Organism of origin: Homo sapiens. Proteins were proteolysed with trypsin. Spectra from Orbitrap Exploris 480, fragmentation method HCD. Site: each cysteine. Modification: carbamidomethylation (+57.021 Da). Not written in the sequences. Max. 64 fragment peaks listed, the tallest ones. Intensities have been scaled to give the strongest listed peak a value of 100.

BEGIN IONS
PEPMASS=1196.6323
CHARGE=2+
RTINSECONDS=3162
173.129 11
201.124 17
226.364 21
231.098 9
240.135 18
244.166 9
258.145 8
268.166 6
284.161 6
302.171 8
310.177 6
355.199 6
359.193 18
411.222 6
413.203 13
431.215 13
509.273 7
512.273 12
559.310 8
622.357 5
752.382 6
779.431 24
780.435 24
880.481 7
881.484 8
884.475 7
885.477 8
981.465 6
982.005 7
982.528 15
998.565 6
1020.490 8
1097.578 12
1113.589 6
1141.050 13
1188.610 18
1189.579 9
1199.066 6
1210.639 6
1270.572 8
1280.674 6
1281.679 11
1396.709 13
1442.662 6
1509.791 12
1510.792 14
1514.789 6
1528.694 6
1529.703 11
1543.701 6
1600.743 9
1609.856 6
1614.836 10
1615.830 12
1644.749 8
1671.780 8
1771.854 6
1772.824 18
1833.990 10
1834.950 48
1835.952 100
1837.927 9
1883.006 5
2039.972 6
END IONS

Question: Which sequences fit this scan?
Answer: TVTEKPEVIDASELTPAVTTYK, probability 0.99

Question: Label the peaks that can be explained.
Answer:
y2 310.177
y3 411.222
y4 512.273
y7 779.431
y8 880.481
y12 1280.674
b2 201.124
b3 302.171
b4 431.215
b5 559.310
b8 884.475
b3-H2O 284.161
b4-H2O 413.203
a2 173.129
int. PAV 268.166
int. EKP 355.199
int. TEK 359.193
y7 isotope 780.435
y8 isotope 881.484

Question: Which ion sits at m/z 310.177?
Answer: What appears at m/z 310.177 is y2, namely the last 2 residues (YK), charge 1+.

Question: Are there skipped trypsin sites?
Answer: None present.

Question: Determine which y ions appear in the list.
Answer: y2, y3, y4, y7, y8 and y12.

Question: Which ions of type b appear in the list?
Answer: b2, b3, b4, b5 and b8.